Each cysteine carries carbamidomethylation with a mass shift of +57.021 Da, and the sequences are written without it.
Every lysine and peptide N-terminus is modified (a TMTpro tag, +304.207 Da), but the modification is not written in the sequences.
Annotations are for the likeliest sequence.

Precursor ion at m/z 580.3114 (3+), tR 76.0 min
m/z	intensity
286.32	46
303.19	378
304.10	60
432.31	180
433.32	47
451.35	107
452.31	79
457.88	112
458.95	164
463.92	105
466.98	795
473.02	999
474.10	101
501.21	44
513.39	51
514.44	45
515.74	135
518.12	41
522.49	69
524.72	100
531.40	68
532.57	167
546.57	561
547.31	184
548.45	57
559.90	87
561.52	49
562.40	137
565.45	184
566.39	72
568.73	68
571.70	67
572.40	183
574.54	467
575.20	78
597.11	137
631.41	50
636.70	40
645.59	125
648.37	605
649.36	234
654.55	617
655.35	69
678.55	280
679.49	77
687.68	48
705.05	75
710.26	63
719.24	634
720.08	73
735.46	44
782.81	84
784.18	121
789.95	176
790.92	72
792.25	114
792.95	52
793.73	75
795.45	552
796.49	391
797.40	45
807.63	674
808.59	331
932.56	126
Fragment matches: 303.19 (y2) | 432.31 (y3) | 547.31 (y4) | 648.37 (y5) | 795.45 (y6) | 932.56 (y7) | 466.98 (y7++) | 531.40 (y8++) | 565.45 (b2) | 678.55 (b3) | 807.63 (b4) | 473.02 (b5++) | 546.57 (b6++) | 597.11 (b7++) | 654.55 (b8++) | 719.24 (b9++) | 457.88 (y7-H2O++) | 463.92 (b5-H2O++) | 645.59 (b8-H2O++) | 574.54 (parent-H2O+++) | 433.32 (y3 M+1) | 548.45 (y4 M+1) | 566.39 (b2 M+1) | 649.36 (y5 M+1) | 679.49 (b3 M+1) | 808.59 (b4 M+1)
Match: FLLEHFTDEQR
Estimated confidence: near certain
Lower-ranked matches: none
Elemental formula: C73[13C]7H120N18[15N]2O23; Mass error: +6.5 ppm; Backbone bonds with an ion: 8 of 10; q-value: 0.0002; Protein match: Condensin-2 complex subunit D3 (NCAPD3, P42695); Protein positions: 1102-1112

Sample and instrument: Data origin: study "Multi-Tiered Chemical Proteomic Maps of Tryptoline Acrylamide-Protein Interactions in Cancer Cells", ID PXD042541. Sampled organism(s): Homo sapiens. Experimental condition: strain: Ramos; material: cells. Protease for the digest: trypsin. Fragmentation used: CID. Expect fragment mass errors of up to 0.5 m/z.